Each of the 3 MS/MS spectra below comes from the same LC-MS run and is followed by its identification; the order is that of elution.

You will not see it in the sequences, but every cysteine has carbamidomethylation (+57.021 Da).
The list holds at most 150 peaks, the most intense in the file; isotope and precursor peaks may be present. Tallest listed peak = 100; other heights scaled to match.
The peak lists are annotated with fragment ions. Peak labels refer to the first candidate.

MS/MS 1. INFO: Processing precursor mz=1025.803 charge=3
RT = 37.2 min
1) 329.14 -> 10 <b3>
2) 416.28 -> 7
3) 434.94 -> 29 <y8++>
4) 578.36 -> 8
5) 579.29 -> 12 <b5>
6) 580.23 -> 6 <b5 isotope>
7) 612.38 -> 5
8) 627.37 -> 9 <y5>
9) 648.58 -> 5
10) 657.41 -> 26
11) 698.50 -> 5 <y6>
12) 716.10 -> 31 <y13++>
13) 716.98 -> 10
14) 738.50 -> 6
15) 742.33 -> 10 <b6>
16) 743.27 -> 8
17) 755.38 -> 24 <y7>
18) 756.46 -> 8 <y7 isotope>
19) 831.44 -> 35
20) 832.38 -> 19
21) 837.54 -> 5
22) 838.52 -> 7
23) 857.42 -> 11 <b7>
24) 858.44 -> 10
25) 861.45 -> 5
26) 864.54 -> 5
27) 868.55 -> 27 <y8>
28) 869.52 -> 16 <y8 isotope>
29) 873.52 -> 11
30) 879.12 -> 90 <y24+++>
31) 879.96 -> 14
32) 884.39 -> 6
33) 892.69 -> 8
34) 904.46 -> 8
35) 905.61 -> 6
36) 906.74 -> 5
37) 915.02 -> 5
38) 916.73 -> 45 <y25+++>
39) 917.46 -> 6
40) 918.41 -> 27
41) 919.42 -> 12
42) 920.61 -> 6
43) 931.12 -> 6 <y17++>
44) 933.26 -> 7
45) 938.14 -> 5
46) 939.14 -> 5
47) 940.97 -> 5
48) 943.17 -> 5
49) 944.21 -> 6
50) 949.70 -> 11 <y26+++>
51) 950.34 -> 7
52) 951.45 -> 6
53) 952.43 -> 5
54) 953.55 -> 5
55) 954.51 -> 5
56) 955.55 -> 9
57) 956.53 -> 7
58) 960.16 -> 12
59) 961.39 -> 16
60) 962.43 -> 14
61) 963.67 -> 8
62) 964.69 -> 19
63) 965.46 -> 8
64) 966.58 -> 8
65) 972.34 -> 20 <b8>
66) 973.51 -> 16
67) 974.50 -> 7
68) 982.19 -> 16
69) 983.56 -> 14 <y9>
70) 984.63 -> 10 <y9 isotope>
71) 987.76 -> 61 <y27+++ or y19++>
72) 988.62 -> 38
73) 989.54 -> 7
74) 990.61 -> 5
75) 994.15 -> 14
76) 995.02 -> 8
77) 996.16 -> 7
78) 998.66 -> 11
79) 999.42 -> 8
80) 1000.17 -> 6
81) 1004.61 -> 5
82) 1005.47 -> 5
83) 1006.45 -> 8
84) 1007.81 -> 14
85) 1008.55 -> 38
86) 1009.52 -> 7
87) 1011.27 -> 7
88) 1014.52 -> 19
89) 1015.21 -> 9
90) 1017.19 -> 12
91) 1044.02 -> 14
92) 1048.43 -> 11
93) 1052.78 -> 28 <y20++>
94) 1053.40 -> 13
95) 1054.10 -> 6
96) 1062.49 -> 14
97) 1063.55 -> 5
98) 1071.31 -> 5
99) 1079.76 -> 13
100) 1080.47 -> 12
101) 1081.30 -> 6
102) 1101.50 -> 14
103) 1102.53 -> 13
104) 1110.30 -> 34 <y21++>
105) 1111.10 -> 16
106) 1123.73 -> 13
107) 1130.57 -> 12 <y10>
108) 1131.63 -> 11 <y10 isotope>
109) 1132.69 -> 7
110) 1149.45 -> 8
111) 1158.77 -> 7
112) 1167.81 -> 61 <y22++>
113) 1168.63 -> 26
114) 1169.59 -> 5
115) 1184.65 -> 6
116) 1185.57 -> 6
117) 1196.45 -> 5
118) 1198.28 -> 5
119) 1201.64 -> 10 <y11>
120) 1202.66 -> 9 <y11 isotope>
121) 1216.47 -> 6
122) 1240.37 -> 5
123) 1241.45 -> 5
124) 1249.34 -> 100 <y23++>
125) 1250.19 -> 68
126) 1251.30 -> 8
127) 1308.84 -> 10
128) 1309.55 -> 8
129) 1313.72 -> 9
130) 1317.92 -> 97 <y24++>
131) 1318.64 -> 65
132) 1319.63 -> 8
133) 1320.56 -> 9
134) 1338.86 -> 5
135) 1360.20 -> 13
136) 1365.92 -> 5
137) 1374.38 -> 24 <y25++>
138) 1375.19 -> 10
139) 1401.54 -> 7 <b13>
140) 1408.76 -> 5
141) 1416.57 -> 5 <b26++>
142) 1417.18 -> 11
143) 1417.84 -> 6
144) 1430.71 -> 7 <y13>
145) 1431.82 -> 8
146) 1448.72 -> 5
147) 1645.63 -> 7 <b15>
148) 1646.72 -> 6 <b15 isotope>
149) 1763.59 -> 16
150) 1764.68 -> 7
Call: DNVIHYDDEGGGEEDTQAFDIGALRNPK [very high]
Modifications: none; Formula: C130H195N37O50

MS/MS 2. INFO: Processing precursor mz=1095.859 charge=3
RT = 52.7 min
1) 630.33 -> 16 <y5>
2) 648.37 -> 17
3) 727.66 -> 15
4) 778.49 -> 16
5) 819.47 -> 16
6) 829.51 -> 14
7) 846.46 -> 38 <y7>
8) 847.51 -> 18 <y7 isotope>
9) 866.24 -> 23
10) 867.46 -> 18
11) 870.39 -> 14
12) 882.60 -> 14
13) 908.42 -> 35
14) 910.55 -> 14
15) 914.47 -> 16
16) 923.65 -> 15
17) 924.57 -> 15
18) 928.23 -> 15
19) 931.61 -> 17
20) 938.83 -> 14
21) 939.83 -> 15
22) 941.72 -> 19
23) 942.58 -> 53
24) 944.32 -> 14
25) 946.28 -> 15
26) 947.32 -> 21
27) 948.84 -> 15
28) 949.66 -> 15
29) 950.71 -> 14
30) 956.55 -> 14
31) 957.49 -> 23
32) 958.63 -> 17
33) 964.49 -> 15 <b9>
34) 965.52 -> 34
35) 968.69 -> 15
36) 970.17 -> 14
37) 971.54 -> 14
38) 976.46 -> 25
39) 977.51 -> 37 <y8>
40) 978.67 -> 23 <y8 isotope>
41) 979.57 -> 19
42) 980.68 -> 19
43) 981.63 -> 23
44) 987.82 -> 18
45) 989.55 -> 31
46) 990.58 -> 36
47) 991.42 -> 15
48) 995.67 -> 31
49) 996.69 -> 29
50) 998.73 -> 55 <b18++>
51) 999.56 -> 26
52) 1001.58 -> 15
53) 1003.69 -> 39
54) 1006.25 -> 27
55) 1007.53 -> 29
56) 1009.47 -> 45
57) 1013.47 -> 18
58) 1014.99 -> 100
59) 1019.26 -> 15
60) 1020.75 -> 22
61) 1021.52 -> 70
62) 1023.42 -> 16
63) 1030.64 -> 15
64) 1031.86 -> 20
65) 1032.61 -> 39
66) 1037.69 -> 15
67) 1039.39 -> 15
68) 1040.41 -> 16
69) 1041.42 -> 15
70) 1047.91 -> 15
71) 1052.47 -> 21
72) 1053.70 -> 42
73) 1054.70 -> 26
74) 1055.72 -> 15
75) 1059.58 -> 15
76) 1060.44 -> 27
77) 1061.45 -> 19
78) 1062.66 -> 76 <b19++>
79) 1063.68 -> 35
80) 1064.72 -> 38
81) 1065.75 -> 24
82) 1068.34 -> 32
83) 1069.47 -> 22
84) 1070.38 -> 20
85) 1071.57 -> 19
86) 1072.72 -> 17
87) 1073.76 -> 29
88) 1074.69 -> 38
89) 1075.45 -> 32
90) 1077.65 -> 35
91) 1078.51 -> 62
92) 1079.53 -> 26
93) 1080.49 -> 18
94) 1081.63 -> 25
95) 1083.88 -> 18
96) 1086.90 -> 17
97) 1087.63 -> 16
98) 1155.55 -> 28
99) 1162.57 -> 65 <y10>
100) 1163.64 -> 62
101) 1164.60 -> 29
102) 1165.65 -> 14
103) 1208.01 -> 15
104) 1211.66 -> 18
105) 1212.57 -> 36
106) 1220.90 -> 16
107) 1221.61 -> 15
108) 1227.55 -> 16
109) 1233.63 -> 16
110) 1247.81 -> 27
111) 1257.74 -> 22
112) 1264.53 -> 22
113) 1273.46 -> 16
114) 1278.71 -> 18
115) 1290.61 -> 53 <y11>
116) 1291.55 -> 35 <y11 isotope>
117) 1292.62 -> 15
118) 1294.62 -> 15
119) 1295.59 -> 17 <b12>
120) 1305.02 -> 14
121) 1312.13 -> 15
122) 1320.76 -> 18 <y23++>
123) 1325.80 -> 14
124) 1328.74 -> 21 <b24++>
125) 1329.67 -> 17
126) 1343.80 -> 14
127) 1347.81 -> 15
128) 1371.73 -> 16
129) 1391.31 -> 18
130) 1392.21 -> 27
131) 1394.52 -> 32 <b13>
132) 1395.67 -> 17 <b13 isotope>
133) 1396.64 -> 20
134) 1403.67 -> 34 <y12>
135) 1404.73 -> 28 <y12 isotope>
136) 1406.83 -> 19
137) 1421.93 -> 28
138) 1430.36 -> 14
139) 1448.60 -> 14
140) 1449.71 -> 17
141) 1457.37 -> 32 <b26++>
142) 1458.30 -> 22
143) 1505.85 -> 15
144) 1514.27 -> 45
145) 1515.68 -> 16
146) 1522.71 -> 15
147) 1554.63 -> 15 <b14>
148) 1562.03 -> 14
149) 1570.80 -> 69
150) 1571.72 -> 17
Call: RFGADVTCGEMAVCTNLLQGQMSEWALLK [very high]
Modifications: only the fixed ones; Formula: C140H225N39O44S4

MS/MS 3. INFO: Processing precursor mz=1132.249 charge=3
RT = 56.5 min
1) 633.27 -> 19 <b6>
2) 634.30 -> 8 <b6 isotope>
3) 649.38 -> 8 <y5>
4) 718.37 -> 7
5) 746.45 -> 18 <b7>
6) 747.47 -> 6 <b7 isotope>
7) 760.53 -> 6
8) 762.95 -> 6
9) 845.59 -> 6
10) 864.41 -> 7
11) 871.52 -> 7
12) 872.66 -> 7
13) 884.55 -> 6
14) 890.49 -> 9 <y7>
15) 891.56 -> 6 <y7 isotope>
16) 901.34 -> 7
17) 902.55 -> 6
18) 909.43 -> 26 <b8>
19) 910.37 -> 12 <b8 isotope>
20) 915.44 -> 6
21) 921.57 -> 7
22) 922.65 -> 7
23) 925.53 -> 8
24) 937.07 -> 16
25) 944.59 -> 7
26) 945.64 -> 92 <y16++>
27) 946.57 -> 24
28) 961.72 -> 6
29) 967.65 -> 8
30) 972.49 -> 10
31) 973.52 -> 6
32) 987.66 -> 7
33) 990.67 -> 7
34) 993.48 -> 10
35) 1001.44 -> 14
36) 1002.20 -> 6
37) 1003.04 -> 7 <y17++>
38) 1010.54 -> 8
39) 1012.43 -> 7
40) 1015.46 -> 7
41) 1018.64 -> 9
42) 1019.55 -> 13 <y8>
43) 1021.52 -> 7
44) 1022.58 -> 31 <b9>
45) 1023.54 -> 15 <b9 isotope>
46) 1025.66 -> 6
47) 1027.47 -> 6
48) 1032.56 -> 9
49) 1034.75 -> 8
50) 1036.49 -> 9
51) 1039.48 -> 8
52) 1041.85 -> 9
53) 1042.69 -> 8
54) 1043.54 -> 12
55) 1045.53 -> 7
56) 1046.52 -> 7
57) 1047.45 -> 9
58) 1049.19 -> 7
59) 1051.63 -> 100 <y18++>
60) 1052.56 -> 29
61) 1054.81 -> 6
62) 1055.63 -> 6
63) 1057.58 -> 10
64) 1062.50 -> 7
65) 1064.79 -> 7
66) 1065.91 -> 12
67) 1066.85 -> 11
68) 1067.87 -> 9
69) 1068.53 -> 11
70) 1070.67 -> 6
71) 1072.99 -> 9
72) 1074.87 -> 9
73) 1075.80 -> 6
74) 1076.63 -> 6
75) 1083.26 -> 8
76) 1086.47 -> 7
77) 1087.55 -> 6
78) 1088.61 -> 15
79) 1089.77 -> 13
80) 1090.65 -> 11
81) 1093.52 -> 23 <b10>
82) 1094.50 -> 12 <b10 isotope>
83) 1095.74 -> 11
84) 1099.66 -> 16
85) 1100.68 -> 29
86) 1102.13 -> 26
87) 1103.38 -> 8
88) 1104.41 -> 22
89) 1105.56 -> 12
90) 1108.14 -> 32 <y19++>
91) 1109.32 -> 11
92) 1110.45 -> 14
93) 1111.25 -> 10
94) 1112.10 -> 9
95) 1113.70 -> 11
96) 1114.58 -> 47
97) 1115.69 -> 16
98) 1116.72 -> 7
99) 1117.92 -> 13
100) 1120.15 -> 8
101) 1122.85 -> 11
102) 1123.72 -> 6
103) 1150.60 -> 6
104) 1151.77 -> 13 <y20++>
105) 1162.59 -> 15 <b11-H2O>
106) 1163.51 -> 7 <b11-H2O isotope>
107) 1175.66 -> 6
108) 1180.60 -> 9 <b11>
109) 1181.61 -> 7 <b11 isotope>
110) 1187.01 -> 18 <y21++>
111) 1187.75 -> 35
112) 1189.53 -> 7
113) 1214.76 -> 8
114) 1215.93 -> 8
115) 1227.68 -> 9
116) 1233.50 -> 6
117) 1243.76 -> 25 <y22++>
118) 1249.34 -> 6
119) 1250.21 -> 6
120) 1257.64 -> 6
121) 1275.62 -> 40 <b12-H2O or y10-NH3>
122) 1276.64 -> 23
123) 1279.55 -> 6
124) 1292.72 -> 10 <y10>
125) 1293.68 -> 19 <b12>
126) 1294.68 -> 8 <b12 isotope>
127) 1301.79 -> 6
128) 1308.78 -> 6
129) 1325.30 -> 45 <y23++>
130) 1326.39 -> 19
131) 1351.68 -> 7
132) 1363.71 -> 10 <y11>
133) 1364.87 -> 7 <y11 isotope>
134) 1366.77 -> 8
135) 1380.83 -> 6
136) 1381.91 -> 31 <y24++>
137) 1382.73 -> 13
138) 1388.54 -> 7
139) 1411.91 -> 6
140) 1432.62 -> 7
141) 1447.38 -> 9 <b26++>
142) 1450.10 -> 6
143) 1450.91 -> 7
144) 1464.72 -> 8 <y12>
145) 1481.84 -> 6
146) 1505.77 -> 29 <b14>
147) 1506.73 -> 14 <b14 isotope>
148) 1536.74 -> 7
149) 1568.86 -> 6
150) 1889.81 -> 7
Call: [Gln->pyro-Glu]-QAEIAHLYIASLPDPQEATACLELKFNQIK [very high]
Modifications: cyclisation to pyroglutamate on the N-terminus; Formula: C153H240N38O47S

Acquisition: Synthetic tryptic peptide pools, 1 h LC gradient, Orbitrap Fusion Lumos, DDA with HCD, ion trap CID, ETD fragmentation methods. Recorded for this sample: run type: standard; material: synthetic tryptic peptide pool. Ion dissociation was performed by CID. MS2 resolution: low (0.5 m/z tolerance). These are synthetic peptides, not a digest.